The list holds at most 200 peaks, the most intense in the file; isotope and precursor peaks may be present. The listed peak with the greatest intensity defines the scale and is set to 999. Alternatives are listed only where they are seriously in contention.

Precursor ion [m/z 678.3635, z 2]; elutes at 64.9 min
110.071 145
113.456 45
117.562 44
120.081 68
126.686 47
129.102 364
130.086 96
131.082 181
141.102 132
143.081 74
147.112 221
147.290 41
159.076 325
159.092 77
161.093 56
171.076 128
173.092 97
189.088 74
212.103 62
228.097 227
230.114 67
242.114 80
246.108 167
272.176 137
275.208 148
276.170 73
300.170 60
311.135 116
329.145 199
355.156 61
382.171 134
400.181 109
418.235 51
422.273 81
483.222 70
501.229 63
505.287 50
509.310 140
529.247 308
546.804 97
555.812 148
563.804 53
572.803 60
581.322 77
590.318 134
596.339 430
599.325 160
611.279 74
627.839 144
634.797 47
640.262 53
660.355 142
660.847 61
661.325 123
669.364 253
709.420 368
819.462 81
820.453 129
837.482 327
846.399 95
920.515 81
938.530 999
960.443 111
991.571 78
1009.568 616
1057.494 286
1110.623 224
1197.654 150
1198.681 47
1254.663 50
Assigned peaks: 120.081 -> immonium F | 129.102 -> y1-H2O | 130.086 -> y1-NH3 | 131.082 -> a2 | 147.112 -> y1 | 159.076 -> b2 | 161.093 -> ST-CO internal | 171.076 -> ST-H2O internal | 173.092 -> TA internal | 189.088 -> ST internal | 212.103 -> TQ-H2O internal | 228.097 -> b3-H2O | 230.114 -> TQ internal | 246.108 -> b3 | 275.208 -> y2 | 276.170 -> FK internal | 329.145 -> b4-H2O | 400.181 -> b5-H2O | 422.273 -> y3 | 501.229 -> b6-H2O | 505.287 -> y9++ | 509.310 -> y4 | 546.804 -> y10-H2O++ | 555.812 -> y10++ | 590.318 -> y11-H2O++ | 596.339 -> y5 | 599.325 -> y11++ | 627.839 -> y12++ | 669.364 -> precursor-H2O++ | 709.420 -> y6 | 819.462 -> y7-H2O | 820.453 -> y7-NH3 | 837.482 -> y7 | 920.515 -> y8-H2O | 938.530 -> y8 | 1009.568 -> y9 | 1110.623 -> y10 | 1197.654 -> y11 | 1254.663 -> y12
Matches:
1) TGSTATQLSSFKK [99%]
Theoretical neutral mass: 1354.7092 Da; Precursor mass error: +2.4 ppm; Bonds covered: 12 of 12; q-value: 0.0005; Source protein: ATP synthase subunit d, mitochondrial (ATP7, P30902); Species: Saccharomyces cerevisiae; Observed mass: 1354.712 Da; Peptide ends: one end was not made by the enzyme; Order not shown by the fragments: none

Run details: Species: Saccharomyces cerevisiae. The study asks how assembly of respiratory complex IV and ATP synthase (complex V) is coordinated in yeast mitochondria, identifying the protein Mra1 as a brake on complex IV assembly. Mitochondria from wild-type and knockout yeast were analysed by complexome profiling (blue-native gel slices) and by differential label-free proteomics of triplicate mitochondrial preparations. Recorded for this sample: material: mitochondria. The protein sample was treated with trypsin for digestion. Mass spectrometer used: Orbitrap Exploris 480.